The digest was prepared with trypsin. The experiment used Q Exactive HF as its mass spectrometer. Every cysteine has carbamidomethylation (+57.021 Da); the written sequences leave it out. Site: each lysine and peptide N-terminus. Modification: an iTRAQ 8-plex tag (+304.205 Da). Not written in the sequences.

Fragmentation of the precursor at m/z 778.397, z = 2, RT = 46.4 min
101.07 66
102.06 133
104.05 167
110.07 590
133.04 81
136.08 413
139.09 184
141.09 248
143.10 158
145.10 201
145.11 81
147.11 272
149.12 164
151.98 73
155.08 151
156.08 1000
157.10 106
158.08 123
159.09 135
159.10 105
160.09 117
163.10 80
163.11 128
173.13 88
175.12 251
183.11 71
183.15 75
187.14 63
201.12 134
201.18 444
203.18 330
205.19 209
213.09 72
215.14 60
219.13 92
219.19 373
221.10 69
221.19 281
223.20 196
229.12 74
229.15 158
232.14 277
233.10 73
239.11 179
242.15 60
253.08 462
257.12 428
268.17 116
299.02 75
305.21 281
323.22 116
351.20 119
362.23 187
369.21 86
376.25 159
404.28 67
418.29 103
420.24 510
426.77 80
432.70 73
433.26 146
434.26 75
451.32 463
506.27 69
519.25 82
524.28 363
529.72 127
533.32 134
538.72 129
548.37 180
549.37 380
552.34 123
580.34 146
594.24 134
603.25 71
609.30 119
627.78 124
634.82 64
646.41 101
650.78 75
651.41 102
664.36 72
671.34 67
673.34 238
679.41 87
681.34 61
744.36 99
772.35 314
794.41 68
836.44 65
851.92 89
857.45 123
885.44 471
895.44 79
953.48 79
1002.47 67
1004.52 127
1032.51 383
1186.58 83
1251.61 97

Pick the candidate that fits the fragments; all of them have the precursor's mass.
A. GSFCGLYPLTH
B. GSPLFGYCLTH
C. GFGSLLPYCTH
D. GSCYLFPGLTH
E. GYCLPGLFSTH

D, which is GSCYLFPGLTH. Matched b and y ions stand at 4 for A, 4 for B, 3 for C, 10 for D and 3 for E.

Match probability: 99%
Ion assignments: H immonium at 110.07, C(cam) immonium at 133.04, Y immonium at 136.08, y1+ at 156.08, y2-H2O+ at 239.11, y2+ at 257.12, internal PGL at 268.17, whole tag at 305.21, b1+ at 362.23, internal PGLT at 369.21, y5-H2O+ at 506.27, y5+ at 524.28, b3+ at 609.30, y6+ at 671.34, a4+ at 744.36, b4+ at 772.35, a5+ at 857.45, b5+ at 885.44, a6+ at 1004.52, b6+ at 1032.51, b8+ at 1186.58